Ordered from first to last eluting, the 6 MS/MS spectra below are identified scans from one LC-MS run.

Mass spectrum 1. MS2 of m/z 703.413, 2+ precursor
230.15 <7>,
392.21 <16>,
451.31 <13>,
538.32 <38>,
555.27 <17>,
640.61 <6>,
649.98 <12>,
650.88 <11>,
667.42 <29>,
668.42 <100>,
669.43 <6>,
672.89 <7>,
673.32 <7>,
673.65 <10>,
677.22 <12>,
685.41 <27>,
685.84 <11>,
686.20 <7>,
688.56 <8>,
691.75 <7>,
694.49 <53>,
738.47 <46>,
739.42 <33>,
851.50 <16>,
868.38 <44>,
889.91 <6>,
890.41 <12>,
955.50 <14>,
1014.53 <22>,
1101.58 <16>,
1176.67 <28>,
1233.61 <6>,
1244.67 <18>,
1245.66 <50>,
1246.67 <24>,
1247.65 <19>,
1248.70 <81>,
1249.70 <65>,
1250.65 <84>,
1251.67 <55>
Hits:
1) [TMTpro]-SYIAESK[TMTpro] (99%)
Mods: a TMTpro tag on the N-terminus and a TMTpro tag on K7; Chemical formula: C51[13C]14H106N10[15N]4O19; Share of listed intensity explained: 40%; Backbone bonds with an ion: 6 of 6
Fragment annotation:
- b1, 392.21
- y1, 451.31
- y2, 538.32
- b2, 555.27
- y3, 667.42
- b3, 668.42
- b3 iso1, 669.43
- parent-H2O(2+), 694.49
- y4, 738.47
- y5, 851.50
- b5, 868.38
- b6, 955.50
- y6, 1014.53

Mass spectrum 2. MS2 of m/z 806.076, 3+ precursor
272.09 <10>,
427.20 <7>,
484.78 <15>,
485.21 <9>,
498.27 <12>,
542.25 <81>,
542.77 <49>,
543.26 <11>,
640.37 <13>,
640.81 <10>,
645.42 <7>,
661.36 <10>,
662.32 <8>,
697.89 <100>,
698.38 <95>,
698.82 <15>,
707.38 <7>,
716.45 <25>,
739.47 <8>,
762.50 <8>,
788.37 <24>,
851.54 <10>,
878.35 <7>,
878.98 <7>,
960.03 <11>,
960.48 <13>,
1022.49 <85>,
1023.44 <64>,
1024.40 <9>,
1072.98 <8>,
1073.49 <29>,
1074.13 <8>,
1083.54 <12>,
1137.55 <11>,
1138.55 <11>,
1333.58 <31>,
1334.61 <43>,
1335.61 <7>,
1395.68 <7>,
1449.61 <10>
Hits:
1) [TMTpro]-VIGAAHDDPVDPTYYPEPR (99%)
Mods: a TMTpro tag on the N-terminus; Chemical formula: C103[13C]7H163N25[15N]2O34; Share of listed intensity explained: 61%; Backbone bonds with an ion: 10 of 18
Fragment annotation:
- y2, 272.09
- b6(2+), 427.20
- b7(2+), 484.78
- y4, 498.27
- b8(2+), 542.25
- b10(2+), 640.37
- b4, 645.42
- y5, 661.36
- b11(2+), 697.89
- b5, 716.45
- b13-H2O(2+) or b13-NH3(2+), 788.37
- b14(2+), 878.35
- b15(2+), 960.48
- y8, 1022.49
- y8 iso1, 1023.44
- b17(2+), 1073.49
- b8, 1083.54
- y9, 1137.55
- y11, 1333.58

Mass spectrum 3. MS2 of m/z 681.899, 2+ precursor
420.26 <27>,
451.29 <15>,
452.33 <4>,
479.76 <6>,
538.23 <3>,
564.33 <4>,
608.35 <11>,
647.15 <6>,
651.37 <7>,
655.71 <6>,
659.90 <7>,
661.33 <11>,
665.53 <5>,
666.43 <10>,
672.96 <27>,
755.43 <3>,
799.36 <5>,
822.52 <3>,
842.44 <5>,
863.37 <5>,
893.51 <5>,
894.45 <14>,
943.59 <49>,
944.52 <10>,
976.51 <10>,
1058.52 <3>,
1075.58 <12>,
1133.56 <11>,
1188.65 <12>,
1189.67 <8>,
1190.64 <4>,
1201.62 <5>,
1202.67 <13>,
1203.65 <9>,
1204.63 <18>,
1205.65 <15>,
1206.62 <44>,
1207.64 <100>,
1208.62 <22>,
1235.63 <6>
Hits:
1) [TMTpro]-DTSAPSLVLR (99%)
Mods: a TMTpro tag on the N-terminus; Chemical formula: C53[13C]7H104N14[15N]2O19; Share of listed intensity explained: 38%; Backbone bonds with an ion: 7 of 9
Fragment annotation:
- b1, 420.26
- b3, 608.35
- a4, 651.37
- b4-H2O, 661.33
- y6-H2O, 666.43
- parent-H2O(2+), 672.96
- y7, 755.43
- y8, 842.44
- b6, 863.37
- y9, 943.59
- y9 iso1, 944.52
- b7, 976.51
- b8, 1075.58
- b9, 1188.65
- b9 iso1, 1189.67

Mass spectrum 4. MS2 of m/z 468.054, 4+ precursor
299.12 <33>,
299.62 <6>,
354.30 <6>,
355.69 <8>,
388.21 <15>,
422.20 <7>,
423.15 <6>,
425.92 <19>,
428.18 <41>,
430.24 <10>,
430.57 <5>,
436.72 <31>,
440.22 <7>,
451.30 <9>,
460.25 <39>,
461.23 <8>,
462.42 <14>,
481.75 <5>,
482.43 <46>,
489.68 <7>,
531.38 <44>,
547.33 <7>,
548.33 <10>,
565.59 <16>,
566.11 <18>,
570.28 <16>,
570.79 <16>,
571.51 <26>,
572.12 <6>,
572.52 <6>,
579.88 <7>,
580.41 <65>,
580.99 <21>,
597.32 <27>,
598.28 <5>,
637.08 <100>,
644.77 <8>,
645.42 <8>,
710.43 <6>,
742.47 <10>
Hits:
1) [TMTpro]-LK[TMTpro]LPVLHGIDR (99%)
Mods: a TMTpro tag on the N-terminus and a TMTpro tag on K2; Chemical formula: C74[13C]14H151N19[15N]4O20; Share of listed intensity explained: 51%; Backbone bonds with an ion: 5 of 10
Fragment annotation:
- y5(2+), 299.12
- y6(2+), 355.69
- b2(2+), 425.92
- y4, 460.25
- y4 iso1, 461.23
- b3(2+), 482.43
- b5-H2O(2+), 571.51
- b5(2+), 580.41
- y5, 597.32
- y5 iso1, 598.28
- b6(2+), 637.08
- y6, 710.43

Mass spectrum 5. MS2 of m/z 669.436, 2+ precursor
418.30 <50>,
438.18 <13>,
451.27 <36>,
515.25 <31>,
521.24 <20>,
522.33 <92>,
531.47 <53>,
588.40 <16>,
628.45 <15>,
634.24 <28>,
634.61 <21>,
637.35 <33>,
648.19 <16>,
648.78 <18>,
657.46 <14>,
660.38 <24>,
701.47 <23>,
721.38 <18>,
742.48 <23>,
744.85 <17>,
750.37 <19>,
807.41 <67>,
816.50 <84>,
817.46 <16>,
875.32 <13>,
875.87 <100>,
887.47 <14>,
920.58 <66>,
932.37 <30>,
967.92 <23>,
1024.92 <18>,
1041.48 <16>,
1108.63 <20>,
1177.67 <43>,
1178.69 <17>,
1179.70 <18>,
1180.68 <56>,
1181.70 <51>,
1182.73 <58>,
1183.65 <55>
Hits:
1) [TMTpro]-LLGLDAK[TMTpro] (99%)
Mods: a TMTpro tag on the N-terminus and a TMTpro tag on K7; Chemical formula: C49[13C]14H110N10[15N]4O16; Share of listed intensity explained: 44%; Backbone bonds with an ion: 6 of 6
Fragment annotation:
- b1, 418.30
- y1, 451.27
- y2, 522.33
- b2, 531.47
- b3, 588.40
- y3, 637.35
- parent-H2O(2+), 660.38
- b4, 701.47
- y4, 750.37
- y5, 807.41
- b5, 816.50
- b5 iso1, 817.46
- b6, 887.47
- y6, 920.58

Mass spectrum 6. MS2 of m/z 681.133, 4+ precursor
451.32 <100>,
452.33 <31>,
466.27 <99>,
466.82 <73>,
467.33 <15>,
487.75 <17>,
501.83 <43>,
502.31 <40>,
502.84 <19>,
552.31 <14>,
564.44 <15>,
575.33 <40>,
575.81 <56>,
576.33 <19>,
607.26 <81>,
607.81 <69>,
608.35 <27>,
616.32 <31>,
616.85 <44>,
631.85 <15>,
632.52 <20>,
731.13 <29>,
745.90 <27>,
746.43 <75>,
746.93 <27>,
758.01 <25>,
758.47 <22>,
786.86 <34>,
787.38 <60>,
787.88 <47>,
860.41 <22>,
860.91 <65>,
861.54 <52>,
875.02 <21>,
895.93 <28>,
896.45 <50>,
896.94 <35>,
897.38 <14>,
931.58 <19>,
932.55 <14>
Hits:
1) [TMTpro]-ASFSNYGSILDIFAPGVNIK[TMTpro] (90%)
Mods: a TMTpro tag on the N-terminus and a TMTpro tag on K20; Chemical formula: C114[13C]14H199N25[15N]4O35; Share of listed intensity explained: 30%; Backbone bonds with an ion: 8 of 19
Fragment annotation:
- y1, 451.32
- y1 iso1, 452.33
- y2, 564.44
- y9(2+), 631.85
- y11(2+), 746.43
- b12(2+), 787.38
- b13(2+), 860.91
- y14(2+), 875.02
- b14(2+), 896.45
- y6, 931.58
- y6 iso1, 932.55

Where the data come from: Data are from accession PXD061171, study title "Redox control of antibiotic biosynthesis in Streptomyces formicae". The sample was prepared from Streptomyces formicae. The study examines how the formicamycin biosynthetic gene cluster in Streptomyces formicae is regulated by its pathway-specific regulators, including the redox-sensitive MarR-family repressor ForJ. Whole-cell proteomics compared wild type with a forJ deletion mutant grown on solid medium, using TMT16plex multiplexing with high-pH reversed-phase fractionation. Digested with trypsin. For these measurements the instrument was Orbitrap Eclipse and fragmentation was done by CID. Low-resolution MS/MS; allow 0.5 m/z on fragment masses.